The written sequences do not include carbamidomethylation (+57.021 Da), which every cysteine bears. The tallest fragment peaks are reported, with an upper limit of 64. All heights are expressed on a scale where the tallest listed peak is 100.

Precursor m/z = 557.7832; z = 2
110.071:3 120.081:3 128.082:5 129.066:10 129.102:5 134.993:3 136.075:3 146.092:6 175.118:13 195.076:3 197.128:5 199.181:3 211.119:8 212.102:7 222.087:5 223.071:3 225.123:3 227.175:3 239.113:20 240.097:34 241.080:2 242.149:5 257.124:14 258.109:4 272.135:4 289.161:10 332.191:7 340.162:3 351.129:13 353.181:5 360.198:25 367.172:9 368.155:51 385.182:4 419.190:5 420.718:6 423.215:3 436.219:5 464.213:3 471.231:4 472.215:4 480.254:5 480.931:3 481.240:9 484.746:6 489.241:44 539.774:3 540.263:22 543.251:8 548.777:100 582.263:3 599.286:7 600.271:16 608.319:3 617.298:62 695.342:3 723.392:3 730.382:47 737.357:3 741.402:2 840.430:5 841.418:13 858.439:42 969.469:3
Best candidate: QQQLQEANR - confident
Modified residues: none; Formula: C44H75N17O17; Precursor error: -0.8 ppm; Explained intensity: 77%; Cleavages seen: 7 of 8; From protein: GA-binding protein subunit beta-2 (GABPB2, Q8TAK5); Taxon: Homo sapiens
Interpreted peaks:
110.071 3 unassigned
120.081 3 unassigned
128.082 5 unassigned
129.066 10 unassigned
129.102 5 unassigned
134.993 3 unassigned
136.075 3 unassigned
146.092 6 unassigned
175.118 13 y1
195.076 3 unassigned
197.128 5 unassigned
199.181 3 unassigned
211.119 8 unassigned
212.102 7 unassigned
222.087 5 unassigned
223.071 3 unassigned
225.123 3 unassigned
227.175 3 unassigned
239.113 20 b2-H2O
240.097 34 b2-NH3
241.080 2 unassigned
242.149 5 internal QL
257.124 14 b2
258.109 4 internal QE
272.135 4 y2-NH3
289.161 10 y2
332.191 7 unassigned
340.162 3 unassigned
351.129 13 unassigned
353.181 5 unassigned
360.198 25 y3
367.172 9 b3-H2O
368.155 51 b3-NH3
385.182 4 b3
419.190 5 unassigned
420.718 6 y7-H2O²⁺
423.215 3 unassigned
436.219 5 unassigned
464.213 3 unassigned
471.231 4 y4-H2O
472.215 4 y4-NH3
480.254 5 b4-H2O
480.931 3 unassigned
481.240 9 b4-NH3
484.746 6 y8-H2O²⁺
489.241 44 y4
539.774 3 unassigned
540.263 22 unassigned
543.251 8 unassigned
548.777 100 p-H2O²⁺
582.263 3 unassigned
599.286 7 y5-H2O
600.271 16 y5-NH3
608.319 3 b5-H2O
617.298 62 y5
695.342 3 unassigned
723.392 3 unassigned
730.382 47 y6
737.357 3 b6-H2O
741.402 2 unassigned
840.430 5 y7-H2O
841.418 13 y7-NH3
858.439 42 y7
969.469 3 y8-NH3

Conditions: The sample was obtained from Homo sapiens. Frag. method: HCD.